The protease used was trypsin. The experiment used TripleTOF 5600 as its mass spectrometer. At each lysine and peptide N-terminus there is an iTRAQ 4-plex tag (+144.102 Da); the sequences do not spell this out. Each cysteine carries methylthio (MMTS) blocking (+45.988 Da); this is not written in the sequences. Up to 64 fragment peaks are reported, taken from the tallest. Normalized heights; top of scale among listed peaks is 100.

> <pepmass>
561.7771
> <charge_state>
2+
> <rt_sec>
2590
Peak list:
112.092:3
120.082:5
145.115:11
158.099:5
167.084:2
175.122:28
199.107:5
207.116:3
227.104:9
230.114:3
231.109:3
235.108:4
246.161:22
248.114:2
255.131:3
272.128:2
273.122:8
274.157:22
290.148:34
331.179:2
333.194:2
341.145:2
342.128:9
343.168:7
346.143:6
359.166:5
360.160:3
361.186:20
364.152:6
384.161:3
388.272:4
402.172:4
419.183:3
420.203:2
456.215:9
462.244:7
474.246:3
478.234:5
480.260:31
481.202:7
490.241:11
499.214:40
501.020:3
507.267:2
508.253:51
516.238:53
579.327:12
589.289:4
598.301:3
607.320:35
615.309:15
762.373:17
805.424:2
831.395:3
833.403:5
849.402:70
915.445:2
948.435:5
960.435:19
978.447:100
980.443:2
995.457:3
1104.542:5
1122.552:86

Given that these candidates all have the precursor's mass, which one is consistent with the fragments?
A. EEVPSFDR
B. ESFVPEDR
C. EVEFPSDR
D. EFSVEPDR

B, i.e. ESFVPEDR.

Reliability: very high, 99%
Peak labels:
* 175.122 = y1
* 290.148 = y2
* 419.183 = y3
* 516.238 = y4
* 615.309 = y5
* 762.373 = y6
* 849.402 = y7
* 274.157 = b1
* 361.186 = b2
* 508.253 = b3
* 607.320 = b4
* 833.403 = b6
* 948.435 = b7
* 273.122 = y2-NH3
* 499.214 = y4-NH3
* 831.395 = y7-H2O
* 343.168 = b2-H2O
* 490.241 = b3-H2O
* 246.161 = a1
* 333.194 = a2
* 480.260 = a3
* 579.327 = a4
* 805.424 = a6
* 1122.552 = precursor
* 199.107 = PE-CO internal
* 227.104 = PE internal
* 235.108 = SF internal
* 342.128 = PED internal
* 120.082 = imm. F